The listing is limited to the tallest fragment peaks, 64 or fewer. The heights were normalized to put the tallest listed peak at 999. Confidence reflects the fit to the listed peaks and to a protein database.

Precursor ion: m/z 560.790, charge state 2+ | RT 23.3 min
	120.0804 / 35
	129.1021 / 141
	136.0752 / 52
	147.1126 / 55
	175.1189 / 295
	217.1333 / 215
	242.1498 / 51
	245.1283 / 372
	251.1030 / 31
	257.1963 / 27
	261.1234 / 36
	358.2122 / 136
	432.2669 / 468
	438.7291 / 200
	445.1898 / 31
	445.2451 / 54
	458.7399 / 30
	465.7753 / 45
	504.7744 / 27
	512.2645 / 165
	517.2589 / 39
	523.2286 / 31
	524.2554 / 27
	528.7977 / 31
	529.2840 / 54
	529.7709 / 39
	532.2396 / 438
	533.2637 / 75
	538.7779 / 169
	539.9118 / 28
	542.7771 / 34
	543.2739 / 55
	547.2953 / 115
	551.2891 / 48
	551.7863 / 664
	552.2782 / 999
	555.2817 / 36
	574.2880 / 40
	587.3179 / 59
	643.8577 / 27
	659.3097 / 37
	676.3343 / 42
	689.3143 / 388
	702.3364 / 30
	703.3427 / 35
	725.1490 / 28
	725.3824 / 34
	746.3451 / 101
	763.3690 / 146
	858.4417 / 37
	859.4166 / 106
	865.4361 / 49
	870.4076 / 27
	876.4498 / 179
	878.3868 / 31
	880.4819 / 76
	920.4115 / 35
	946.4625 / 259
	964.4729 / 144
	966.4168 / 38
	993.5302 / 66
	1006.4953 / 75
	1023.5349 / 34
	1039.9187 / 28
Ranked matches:
* PFLSEDTRR | very strong
Modified residues: none
Bonds covered: 7 of 8
Residues the ladder does not order: T7-R8
Matched peaks: y1+ = 175.1189 | y3+ = 432.2669 | y4+ = 547.2953 | y5+ = 676.3343 | y6+ = 763.3690 | y7+ = 876.4498 | y7++ = 438.7291 | y8++ = 512.2645 | b2+ = 245.1283 | b3+ = 358.2122 | b4+ = 445.2451 | b5+ = 574.2880 | b6+ = 689.3143 | b8+ = 946.4625 | y4-H2O+ = 529.2840 | y5-NH3+ = 659.3097 | y6-NH3+ = 746.3451 | y7-H2O+ = 858.4417 | y8-NH3+ = 1006.4953 | a2+ = 217.1333 | prec-H2O++ = 551.7863 | prec-NH3++ = 552.2782 | internal-LSED = 445.1898 | Imm-F = 120.0804

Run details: Sample details: run type: standard. Fragmentation type: HCD. These are synthetic peptides, not a digest.